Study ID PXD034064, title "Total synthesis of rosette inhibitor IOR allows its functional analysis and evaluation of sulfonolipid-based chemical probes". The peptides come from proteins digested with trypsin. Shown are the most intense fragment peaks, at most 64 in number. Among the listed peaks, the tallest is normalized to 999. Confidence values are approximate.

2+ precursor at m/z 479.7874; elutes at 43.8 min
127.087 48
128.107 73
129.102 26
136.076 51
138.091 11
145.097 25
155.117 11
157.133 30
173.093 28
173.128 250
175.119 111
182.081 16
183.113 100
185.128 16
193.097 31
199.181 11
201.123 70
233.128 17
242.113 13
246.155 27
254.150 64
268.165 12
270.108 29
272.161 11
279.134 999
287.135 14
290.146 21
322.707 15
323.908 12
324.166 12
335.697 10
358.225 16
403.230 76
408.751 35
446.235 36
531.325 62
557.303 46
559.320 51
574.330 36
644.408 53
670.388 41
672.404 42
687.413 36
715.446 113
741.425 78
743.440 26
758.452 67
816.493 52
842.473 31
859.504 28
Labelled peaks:
173.128  a2
175.119  y1
183.113  b2-H2O
201.123  b2
254.150  b3-H2O
272.161  b3
290.146  y2
335.697  y5-NH3++
403.230  y3
557.303  y4-NH3
574.330  y4
670.388  y5-NH3
687.413  y5
741.425  y6-NH3
758.452  y6
842.473  y7-NH3
859.504  y7
Likeliest peptide: VTALK(+43.01)LDR
Probability: 90%
Close rivals: none in contention
Modifications: carbamylation on K5
Elemental formula: C41H75N13O13
Monoisotopic mass: 957.5607 Da
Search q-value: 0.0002
Species: Salpingoeca rosetta
Measured neutral mass: 957.560 Da